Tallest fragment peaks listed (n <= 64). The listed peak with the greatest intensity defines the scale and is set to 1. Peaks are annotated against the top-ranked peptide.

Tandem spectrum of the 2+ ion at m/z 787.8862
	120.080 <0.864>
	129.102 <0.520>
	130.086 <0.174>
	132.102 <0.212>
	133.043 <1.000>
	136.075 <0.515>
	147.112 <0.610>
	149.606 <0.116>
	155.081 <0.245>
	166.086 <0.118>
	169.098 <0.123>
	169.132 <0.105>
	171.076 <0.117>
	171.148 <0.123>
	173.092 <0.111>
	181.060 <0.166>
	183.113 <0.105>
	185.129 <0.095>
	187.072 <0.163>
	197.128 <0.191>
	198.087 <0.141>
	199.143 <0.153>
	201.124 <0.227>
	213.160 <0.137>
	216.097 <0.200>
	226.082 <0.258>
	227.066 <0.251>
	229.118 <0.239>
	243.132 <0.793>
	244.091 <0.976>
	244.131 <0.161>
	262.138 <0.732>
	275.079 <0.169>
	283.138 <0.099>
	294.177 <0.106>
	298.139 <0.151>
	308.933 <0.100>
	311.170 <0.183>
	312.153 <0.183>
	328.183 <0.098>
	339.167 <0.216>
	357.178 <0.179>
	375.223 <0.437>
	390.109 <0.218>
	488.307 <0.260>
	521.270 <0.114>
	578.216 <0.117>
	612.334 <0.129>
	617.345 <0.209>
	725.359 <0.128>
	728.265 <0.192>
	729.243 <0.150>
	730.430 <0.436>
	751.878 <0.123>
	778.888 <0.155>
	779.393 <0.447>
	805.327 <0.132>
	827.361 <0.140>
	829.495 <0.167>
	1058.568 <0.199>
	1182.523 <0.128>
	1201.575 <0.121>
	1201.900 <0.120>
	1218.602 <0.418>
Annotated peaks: y1-H2O+ (129.10); y1-NH3+ (130.09); immonium C(cam) (133.04); y1+ (147.11); internal DI-CO (201.12); internal VL (213.16); a2+ (216.10); b2-H2O+ (226.08); b2-NH3+ (227.07); internal DI (229.12); internal LE (243.13); b2+ (244.09); y2-H2O+ (244.13); y2+ (262.14); internal C(cam)N (275.08); internal DVL (328.18); b3-H2O+ (339.17); b3+ (357.18); y3+ (375.22); internal C(cam)ND (390.11); y4+ (488.31); y9-NH3++ (521.27); y5+ (617.35); b6-H2O+ (728.27); b6-NH3+ (729.24); y6+ (730.43); prec-H2O++ (778.89); y7+ (829.50); y9+ (1058.57); y10-NH3+ (1201.58); y10+ (1218.60)
Interpretation: QDIC(cam)NDVLELLDK - 99%
PTMs: carbamidomethylation on C4; Precursor mass error: -5.0 ppm; Explained intensity: 63%; Cleavages seen: 10 of 12; Protein match: 14-3-3 protein beta/alpha (YWHAB, P31946); Observed mass: 1573.758 Da

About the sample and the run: Species: Homo sapiens. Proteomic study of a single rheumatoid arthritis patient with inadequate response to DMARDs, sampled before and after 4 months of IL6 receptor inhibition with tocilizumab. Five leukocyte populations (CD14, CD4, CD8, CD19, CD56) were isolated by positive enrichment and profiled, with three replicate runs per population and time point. Sample details: clinical group: rheumatoid arthritis; material: CD14+ monocytes; treatment: tocilizumab; time: 4 months; method: LC-MS/MS Q Exactive. The method of fragmentation was HCD.